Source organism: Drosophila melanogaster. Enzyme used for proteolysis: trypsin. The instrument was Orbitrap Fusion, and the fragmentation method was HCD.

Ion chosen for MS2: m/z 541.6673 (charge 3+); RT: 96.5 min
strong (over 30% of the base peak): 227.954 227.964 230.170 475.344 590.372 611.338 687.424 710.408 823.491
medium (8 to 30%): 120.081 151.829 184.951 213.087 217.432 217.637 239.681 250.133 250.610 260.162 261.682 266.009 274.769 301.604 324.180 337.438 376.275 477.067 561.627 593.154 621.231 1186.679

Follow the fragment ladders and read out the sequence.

Given a precursor m/z of 541.6673 and a charge of 3+, the neutral mass equals 1621.980 Da.

y ladder, read from the C-terminal end, beginning with water plus a proton (19.018):
y1 376.275: +357.257 = K(+229.16)
y2 475.344: +99.069 = V
y3 590.372: +115.028 = D
y4 687.424: +97.052 = P
How far from the last y ion to MH+? 935.56 = a gap of unknown composition

b ions in order from the N-terminus, measured from a proton (1.007):
b(n) 611.338: +610.331 = a gap of unknown composition
b(n) 710.408: +99.070 = V
b(n) 823.491: +113.083 = L/I

Across the two ladders, b 823.491 to the complement of y 687.424: 113.08 = L/I

Sequence with mass gaps: (610.331 Da)VLLPDVK(+229.16). L is written for L/I.

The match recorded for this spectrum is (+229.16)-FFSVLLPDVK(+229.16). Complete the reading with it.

610.331 = (+229.16)-FFS (calculated 610.332)
Peptide mass: 1621.985 Da (calculated).

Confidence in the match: firm, 99%
Fragment assignments:
120.08: imm. F
230.17: tag ion
376.28: y1
475.34: y2
590.37: y3
611.34: b3
687.42: y4
710.41: b4
823.49: b5